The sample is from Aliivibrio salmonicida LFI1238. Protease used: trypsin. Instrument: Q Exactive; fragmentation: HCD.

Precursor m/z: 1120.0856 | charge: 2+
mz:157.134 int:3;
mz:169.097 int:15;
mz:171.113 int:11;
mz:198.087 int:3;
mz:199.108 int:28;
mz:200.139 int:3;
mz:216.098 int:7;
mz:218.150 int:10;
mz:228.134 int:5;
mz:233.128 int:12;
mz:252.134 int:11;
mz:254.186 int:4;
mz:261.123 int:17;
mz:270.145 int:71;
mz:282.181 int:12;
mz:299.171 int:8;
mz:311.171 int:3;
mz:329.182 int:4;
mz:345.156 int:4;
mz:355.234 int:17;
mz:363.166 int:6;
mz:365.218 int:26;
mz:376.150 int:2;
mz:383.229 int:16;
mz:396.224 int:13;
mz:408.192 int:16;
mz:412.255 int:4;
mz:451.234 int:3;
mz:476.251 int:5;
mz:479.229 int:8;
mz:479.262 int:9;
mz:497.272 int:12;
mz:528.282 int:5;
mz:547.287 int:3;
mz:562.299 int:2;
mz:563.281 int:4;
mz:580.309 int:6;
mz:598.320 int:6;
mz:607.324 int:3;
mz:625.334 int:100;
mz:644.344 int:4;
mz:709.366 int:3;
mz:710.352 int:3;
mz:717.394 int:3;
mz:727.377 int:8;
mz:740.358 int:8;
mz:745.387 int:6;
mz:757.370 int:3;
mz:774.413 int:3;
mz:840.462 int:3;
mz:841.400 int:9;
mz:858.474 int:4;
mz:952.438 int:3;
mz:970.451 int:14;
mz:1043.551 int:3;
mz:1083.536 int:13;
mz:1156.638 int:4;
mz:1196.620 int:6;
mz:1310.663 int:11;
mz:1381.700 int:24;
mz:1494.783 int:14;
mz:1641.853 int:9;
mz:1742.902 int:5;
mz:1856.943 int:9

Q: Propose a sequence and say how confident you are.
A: TPAINTFIANLIETDPYFAK 0.99

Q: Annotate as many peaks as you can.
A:
  169.097 int. PA
  171.113 a2
  198.087 int. NT-H2O
  199.108 b2
  200.139 y2-H2O
  216.098 int. NT
  218.150 y2
  228.134 int. IN
  233.128 int. PY-CO
  252.134 b3-H2O
  261.123 int. PY
  270.145 b3
  282.181 int. PAI
  299.171 int. AIN
  311.171 int. INT-H2O
  329.182 int. INT
  345.156 int. NTF-H2O
  355.234 a4
  363.166 int. NTF
  365.218 y3
  376.150 int. DPY
  383.229 b4
  396.224 int. PAIN
  408.192 int. PYF
  412.255 int. IANL
  476.251 int. INTF
  479.229 int. PYFA
  479.262 b5-H2O
  497.272 b5
  528.282 y4
  580.309 b6-H2O
  598.320 b6
  625.334 y5
  644.344 int. PAINTF
  717.394 a7
  727.377 b7-H2O
  740.358 y6
  745.387 b7
  840.462 b8-H2O
  858.474 b8
  952.438 y8-H2O
  970.451 y8
  1043.551 b10
  1083.536 y9
  1156.638 b11
  1196.620 y10
  1310.663 y11
  1381.700 y12
  1494.783 y13
  1641.853 y14
  1742.902 y15
  1856.943 y16

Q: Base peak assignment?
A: Peak m/z 625.334 -> y5: the last 5 residues (PYFAK), charge 1+.

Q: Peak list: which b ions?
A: b2, b3, b4, b5, b6, b7, b8, b10 and b11.

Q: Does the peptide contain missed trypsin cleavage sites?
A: Missed cleavages: none.

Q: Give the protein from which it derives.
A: Bisucaberin biosynthesis protein C (bibC, B6EP94), residues 526 to 545.